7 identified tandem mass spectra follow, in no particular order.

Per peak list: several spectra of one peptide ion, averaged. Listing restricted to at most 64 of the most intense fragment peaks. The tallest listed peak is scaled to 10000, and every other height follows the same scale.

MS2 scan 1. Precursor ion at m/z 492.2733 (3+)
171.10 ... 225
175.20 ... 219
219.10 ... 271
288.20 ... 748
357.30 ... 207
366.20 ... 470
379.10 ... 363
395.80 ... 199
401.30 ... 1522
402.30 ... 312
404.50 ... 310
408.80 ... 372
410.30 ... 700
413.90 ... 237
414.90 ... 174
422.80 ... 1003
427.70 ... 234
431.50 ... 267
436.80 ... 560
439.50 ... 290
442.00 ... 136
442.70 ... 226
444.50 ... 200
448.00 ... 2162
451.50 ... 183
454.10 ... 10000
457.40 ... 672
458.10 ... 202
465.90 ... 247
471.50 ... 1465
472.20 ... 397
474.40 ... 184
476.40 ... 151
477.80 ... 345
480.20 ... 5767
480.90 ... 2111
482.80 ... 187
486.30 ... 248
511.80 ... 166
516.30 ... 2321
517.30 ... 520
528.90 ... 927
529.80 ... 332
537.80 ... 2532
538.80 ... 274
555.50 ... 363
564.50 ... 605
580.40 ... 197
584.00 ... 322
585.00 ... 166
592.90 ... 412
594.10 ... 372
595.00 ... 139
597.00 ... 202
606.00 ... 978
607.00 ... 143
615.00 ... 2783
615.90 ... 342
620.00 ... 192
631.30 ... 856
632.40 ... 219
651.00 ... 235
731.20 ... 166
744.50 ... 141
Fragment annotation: 175.20 = y1+ | 288.20 = y2+ | 401.30 = y3+ | 516.30 = y4+ | 366.20 = y6++ | 480.20 = b8++ | 537.80 = b9++ | 528.90 = b9-H2O++ | 471.50 = y8++ or b8-H2O++ | 402.30 = y3+ iso1 | 517.30 = y4+ iso1
Best hit: FLWSLPQSDLLR (90%)
Theoretical neutral mass: 1473.7980 Da

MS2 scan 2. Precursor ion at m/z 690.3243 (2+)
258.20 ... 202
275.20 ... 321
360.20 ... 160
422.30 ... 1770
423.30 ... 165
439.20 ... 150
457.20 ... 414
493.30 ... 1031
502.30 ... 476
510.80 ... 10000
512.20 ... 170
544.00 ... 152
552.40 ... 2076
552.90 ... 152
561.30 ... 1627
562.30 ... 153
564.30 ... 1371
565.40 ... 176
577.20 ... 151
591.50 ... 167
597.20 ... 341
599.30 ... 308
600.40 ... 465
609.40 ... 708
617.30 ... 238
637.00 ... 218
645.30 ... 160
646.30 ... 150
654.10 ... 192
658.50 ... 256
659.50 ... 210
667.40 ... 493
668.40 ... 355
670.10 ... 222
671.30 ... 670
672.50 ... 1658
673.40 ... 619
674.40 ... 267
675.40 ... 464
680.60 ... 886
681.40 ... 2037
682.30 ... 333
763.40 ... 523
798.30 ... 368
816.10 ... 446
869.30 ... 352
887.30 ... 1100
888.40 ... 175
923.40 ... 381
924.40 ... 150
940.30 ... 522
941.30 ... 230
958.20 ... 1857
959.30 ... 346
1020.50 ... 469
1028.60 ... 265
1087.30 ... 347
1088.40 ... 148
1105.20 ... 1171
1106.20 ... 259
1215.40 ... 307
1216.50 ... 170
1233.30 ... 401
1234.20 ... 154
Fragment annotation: 275.20 = y2+ | 422.30 = y3+ | 493.30 = y4+ | 564.30 = y5+ | 763.40 = y7+ | 923.40 = y8+ | 1020.50 = y9+ | 510.80 = y9++ | 561.30 = y10++ | 457.20 = b4+ | 617.30 = b5+ | 887.30 = b8+ | 958.20 = b9+ | 1105.20 = b10+ | 258.20 = y2-NH3+ | 675.40 = y6-NH3+ | 552.40 = y10-H2O++ | 599.30 = b5-H2O+ | 798.30 = b7-H2O+ | 869.30 = b8-H2O+ | 940.30 = b9-H2O+ | 1215.40 = b11-H2O+ | 681.40 = precursor-H2O++ | 423.30 = y3+ iso1 | 565.40 = y5+ iso1 | 888.40 = b8+ iso1 | 924.40 = y8+ iso1 | 959.30 = b9+ iso1 | 1106.20 = b10+ iso1
Best hit: E(-18.01)FTPC(+57.02)AQAAFQK (99%)
Theoretical neutral mass: 1378.6340 Da

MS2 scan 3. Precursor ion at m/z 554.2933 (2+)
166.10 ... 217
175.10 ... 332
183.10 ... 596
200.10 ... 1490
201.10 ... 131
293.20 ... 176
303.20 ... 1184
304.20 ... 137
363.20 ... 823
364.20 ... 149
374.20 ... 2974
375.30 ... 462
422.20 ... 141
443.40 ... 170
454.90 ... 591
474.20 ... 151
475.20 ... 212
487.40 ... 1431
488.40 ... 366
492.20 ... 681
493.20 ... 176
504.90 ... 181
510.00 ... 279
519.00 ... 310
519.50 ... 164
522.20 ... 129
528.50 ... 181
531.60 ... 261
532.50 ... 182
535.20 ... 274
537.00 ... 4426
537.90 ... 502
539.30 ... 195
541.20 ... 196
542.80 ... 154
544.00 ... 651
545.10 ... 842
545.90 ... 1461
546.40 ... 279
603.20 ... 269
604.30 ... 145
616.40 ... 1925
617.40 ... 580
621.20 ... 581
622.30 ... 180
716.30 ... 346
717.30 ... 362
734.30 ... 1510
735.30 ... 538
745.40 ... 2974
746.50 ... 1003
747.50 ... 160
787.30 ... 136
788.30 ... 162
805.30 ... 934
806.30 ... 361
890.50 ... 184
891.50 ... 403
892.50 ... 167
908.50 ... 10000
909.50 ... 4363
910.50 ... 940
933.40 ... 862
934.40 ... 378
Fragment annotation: 175.10 = y1+ | 303.20 = y2+ | 374.20 = y3+ | 487.40 = y4+ | 616.40 = y5+ | 745.40 = y6+ | 908.50 = y7+ | 454.90 = y7++ | 519.00 = y8++ | 200.10 = b2+ | 363.20 = b3+ | 492.20 = b4+ | 621.20 = b5+ | 734.30 = b6+ | 805.30 = b7+ | 933.40 = b8+ | 891.50 = y7-NH3+ | 183.10 = b2-NH3+ | 475.20 = b4-NH3+ | 603.20 = b5-H2O+ | 716.30 = b6-H2O+ | 717.30 = b6-NH3+ | 545.10 = precursor-H2O++ | 364.20 = b3+ iso1 | 375.30 = y3+ iso1 | 488.40 = y4+ iso1 | 493.20 = b4+ iso1 | 617.40 = y5+ iso1 | 622.30 = b5+ iso1 | 735.30 = b6+ iso1 | 746.50 = y6+ iso1 | 806.30 = b7+ iso1 | 892.50 = y7-NH3+ iso1 | 909.50 = y7+ iso1 | 934.40 = b8+ iso1
Best hit: AQYEEIAKR (99%)
Theoretical neutral mass: 1106.5720 Da

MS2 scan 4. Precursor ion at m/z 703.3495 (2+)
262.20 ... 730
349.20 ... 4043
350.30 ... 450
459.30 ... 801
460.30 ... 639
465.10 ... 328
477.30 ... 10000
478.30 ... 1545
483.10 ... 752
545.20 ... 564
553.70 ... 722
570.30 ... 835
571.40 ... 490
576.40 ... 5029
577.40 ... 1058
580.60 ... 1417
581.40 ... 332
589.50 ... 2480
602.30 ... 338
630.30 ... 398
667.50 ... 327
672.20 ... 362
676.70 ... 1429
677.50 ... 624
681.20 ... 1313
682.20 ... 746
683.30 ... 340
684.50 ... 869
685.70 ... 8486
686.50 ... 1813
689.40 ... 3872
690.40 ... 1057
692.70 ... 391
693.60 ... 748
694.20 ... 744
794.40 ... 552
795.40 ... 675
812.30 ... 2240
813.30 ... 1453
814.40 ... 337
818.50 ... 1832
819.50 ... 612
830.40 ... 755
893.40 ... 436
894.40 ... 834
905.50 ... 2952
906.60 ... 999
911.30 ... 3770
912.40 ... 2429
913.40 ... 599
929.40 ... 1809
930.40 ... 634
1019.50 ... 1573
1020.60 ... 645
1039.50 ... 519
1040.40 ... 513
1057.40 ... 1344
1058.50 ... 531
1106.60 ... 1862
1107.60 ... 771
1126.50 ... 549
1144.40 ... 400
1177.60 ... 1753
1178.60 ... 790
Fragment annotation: 262.20 = y2+ | 349.20 = y3+ | 477.30 = y4+ | 1106.60 = y10+ | 1177.60 = y11+ | 589.50 = y11++ | 929.40 = b9+ | 1057.40 = b10+ | 459.30 = y4-H2O+ | 1039.50 = b10-H2O+ | 1126.50 = b11-H2O+ | 350.30 = y3+ iso1 | 478.30 = y4+ iso1 | 930.40 = b9+ iso1 | 1058.50 = b10+ iso1 | 1107.60 = y10+ iso1 | 1178.60 = y11+ iso1
Best hit: EVATNTEALQSSR (90%)
Theoretical neutral mass: 1404.6845 Da

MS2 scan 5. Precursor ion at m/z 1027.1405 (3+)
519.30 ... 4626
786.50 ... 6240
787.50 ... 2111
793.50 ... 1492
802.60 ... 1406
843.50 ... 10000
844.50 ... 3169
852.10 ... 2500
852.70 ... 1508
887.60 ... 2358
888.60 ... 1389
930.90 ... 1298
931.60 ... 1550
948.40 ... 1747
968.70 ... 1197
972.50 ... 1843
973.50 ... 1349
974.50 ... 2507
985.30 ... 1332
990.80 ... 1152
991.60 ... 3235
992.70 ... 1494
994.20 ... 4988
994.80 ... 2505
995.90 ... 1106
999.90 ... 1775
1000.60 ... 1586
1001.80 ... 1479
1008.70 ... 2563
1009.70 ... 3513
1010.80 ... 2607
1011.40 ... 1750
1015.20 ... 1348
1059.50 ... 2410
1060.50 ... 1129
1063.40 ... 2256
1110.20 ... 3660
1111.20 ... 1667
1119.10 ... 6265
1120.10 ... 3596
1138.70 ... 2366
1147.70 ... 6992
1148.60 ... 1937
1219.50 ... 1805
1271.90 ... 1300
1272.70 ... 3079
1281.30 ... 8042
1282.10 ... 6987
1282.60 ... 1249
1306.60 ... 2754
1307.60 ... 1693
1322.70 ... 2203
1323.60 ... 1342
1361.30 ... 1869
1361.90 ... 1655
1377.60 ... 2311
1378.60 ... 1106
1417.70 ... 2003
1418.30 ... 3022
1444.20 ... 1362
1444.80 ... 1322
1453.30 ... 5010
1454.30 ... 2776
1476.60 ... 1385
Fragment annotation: 519.30 = y4+ | 786.50 = y7+ | 843.50 = y8+ | 972.50 = y9+ | 1059.50 = y10+ | 1219.50 = y11+ | 1306.60 = y12+ | 1377.60 = y13+ | 1282.60 = y24++ | 948.40 = b9+ | 1063.40 = b10+ | 802.60 = b15++ | 852.10 = b16++ | 887.60 = b17++ | 930.90 = b18++ | 1119.10 = b21++ | 1147.70 = b22++ | 1281.30 = b25++ | 1361.30 = b26++ | 1417.70 = b27++ | 1453.30 = b28++ | 793.50 = b15-H2O++ | 1110.20 = b21-H2O++ | 1138.70 = b22-H2O++ | 1444.20 = b28-H2O++ | 787.50 = y7+ iso1 | 844.50 = y8+ iso1 | 973.50 = y9+ iso1 | 1060.50 = y10+ iso1 | 1307.60 = y12+ iso1 | 1378.60 = y13+ iso1
Best hit: ASYGHSM(+15.99)VVDPWGTVVASC(+57.02)SEGPGLC(+57.02)LAR (99%)
Theoretical neutral mass: 3078.3998 Da

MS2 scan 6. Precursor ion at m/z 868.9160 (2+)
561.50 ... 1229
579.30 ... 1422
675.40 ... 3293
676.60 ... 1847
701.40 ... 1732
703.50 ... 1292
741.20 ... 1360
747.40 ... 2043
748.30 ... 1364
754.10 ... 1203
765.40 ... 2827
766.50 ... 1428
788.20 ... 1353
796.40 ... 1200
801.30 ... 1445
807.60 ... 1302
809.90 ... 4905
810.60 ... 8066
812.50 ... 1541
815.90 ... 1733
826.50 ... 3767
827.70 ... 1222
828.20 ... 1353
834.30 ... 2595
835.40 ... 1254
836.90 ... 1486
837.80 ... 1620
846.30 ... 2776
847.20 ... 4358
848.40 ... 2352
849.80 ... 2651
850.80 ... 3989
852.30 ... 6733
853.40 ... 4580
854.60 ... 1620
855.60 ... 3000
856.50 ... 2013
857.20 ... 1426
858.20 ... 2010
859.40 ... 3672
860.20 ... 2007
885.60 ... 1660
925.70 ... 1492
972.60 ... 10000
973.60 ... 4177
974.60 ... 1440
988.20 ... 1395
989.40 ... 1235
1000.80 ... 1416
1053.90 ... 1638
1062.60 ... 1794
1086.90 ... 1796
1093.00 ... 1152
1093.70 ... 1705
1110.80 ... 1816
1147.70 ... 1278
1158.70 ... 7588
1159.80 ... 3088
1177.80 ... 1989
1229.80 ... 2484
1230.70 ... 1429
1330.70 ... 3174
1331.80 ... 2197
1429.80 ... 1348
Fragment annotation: 561.50 = y4+ | 675.40 = y6+ | 885.60 = y8+ | 972.60 = y9+ | 1158.70 = y10+ | 1229.80 = y11+ | 1330.70 = y12+ | 1429.80 = y13+ | 579.30 = b5+ | 765.40 = b6+ | 852.30 = b7+ | 1062.60 = b9+ | 747.40 = b6-H2O+ | 834.30 = b7-H2O+ | 676.60 = y6+ iso1 | 766.50 = b6+ iso1 | 835.40 = b7-H2O+ iso1 | 853.40 = b7+ iso1 | 973.60 = y9+ iso1 | 1159.80 = y10+ iso1 | 1230.70 = y11+ iso1 | 1331.80 = y12+ iso1
Best hit: C(+57.02)M(+15.99)VTAWSPIGGSLWR (99%)
Theoretical neutral mass: 1735.8174 Da

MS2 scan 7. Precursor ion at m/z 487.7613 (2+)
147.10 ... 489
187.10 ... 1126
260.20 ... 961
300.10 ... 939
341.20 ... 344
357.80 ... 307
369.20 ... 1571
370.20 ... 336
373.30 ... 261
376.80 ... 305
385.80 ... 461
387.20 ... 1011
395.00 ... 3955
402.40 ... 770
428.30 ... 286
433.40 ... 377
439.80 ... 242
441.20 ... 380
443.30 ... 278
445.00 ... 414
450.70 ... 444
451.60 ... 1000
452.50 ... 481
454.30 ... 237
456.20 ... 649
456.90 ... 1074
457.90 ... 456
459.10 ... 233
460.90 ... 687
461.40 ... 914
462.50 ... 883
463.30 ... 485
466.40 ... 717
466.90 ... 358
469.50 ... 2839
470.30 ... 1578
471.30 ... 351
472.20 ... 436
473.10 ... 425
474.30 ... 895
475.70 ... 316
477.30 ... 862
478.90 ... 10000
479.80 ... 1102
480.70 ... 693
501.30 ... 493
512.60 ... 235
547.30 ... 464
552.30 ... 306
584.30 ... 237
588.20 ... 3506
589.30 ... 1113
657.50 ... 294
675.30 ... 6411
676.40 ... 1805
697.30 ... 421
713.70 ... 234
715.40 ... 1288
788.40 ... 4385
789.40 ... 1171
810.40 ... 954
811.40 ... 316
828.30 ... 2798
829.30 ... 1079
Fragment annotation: 147.10 = y1+ | 260.20 = y2+ | 588.20 = y5+ | 675.30 = y6+ | 788.40 = y7+ | 395.00 = y7++ | 187.10 = b2+ | 300.10 = b3+ | 387.20 = b4+ | 715.40 = b7+ | 828.30 = b8+ | 456.20 = y4-NH3+ | 369.20 = b4-H2O+ | 697.30 = b7-H2O+ | 810.40 = b8-H2O+ | 478.90 = precursor-H2O++ | 370.20 = b4-H2O+ iso1 | 589.30 = y5+ iso1 | 676.40 = y6+ iso1 | 789.40 = y7+ iso1 | 829.30 = b8+ iso1
Best hit: EGLSDVNLK (99%)
Theoretical neutral mass: 973.5080 Da

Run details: Taxon: Rattus norvegicus. Ion dissociation was performed by CID. Expect fragment mass errors of up to 0.5 m/z.